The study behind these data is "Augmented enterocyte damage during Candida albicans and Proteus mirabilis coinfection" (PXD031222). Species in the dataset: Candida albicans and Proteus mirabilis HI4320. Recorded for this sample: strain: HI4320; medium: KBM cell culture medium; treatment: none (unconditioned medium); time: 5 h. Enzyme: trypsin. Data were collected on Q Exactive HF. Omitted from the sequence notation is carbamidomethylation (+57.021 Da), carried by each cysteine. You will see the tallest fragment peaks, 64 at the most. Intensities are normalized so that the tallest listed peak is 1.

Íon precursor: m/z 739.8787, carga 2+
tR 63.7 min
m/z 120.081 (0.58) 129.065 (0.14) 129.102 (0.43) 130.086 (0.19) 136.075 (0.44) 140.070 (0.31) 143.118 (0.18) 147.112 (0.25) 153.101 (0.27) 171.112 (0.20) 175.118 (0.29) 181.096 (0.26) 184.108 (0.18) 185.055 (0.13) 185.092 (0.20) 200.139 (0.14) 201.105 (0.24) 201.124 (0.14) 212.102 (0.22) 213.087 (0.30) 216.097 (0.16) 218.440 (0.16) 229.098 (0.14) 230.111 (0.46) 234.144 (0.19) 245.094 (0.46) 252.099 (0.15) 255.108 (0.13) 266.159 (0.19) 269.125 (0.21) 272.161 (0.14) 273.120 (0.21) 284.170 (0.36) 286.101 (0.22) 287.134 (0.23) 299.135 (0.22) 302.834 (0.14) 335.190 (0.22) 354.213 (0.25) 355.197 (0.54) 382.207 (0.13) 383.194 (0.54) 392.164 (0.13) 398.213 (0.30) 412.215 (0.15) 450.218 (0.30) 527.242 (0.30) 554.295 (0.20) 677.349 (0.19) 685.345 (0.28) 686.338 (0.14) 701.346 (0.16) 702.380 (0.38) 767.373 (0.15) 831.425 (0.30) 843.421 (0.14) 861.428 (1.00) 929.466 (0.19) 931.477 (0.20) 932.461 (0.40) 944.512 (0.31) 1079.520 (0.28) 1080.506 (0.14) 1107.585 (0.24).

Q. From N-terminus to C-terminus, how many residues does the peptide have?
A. Length: 14 residues.

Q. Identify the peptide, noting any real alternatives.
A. QTGLFAPSNIDTSK
ID confidence: near certain, 99%
Other contenders: none close

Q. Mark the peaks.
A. 120.081 (imm(F)), 129.102 (y1-H2O+), 130.086 (y1-NH3+), 147.112 (y1+), 212.102 (b2-H2O+), 213.087 (b2-NH3+), 230.111 (b2+), 234.144 (y2+), 269.125 (b3-H2O+), 272.161 (int. TGL), 287.134 (b3+), 299.135 (int. PSN), 335.190 (y3+), 382.207 (b4-H2O+), 383.194 (b4-NH3+), 412.215 (int. PSNI), 450.218 (y4+), 527.242 (int. PSNID), 677.349 (y6+), 843.421 (y8-H2O+), 861.428 (y8+), 932.461 (y9+), 1079.520 (y10+)

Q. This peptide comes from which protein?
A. Thiamine-binding periplasmic protein (thiB, B4F2H0, Proteus mirabilis), residues 102 to 115.

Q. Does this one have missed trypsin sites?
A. No, none.

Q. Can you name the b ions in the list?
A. b2 and b3.